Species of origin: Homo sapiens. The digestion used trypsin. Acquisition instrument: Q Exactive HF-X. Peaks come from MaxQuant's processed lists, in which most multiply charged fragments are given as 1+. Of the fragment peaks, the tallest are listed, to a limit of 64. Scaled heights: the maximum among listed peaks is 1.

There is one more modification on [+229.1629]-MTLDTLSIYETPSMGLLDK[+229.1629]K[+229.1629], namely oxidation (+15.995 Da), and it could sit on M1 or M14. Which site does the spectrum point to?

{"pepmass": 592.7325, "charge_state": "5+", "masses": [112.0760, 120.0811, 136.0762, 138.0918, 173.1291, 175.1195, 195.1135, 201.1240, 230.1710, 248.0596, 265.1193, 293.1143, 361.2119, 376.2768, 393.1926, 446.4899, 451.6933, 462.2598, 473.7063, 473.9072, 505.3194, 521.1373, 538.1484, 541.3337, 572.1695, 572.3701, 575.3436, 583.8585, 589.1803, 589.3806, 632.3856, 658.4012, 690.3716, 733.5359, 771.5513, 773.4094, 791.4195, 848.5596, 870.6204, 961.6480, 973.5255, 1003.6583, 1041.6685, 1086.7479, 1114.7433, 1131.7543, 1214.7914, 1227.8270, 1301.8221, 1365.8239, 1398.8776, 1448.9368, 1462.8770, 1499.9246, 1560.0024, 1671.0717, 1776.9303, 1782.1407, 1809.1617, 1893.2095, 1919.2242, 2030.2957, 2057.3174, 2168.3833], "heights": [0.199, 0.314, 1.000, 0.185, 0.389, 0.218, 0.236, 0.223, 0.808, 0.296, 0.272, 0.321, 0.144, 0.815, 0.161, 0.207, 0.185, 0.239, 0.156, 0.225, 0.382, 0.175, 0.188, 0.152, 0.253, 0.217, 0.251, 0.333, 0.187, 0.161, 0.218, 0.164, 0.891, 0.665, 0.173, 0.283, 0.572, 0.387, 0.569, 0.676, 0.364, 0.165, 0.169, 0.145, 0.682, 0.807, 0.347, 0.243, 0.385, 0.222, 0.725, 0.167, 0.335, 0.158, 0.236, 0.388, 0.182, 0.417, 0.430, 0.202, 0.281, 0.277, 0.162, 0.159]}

The peptide is [+229.1629]-MTLDTLSIYETPSM[+15.9949]GLLDK[+229.1629]K[+229.1629]; the site is M14. b4 at 690.3716, b5 at 791.4195 and y9 at 1462.8770 can be matched with the modification on M14, but not with it on M1.

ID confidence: 0.99
Assignments:
m/z 136.0762: Imm-Y
m/z 230.1710: tag ion
m/z 361.2119: b1
m/z 376.2768: y1
m/z 462.2598: b2
m/z 575.3436: b3
m/z 690.3716: b4
m/z 733.5359: y2
m/z 773.4094: b5-18
m/z 791.4195: b5
m/z 848.5596: y3
m/z 961.6480: y4
m/z 973.5255: b7-18
m/z 1131.7543: y6
m/z 1214.7914: y7-64
m/z 1301.8221: y8-64
m/z 1365.8239: y8
m/z 1398.8776: y9-64
m/z 1462.8770: y9
m/z 1499.9246: y10-64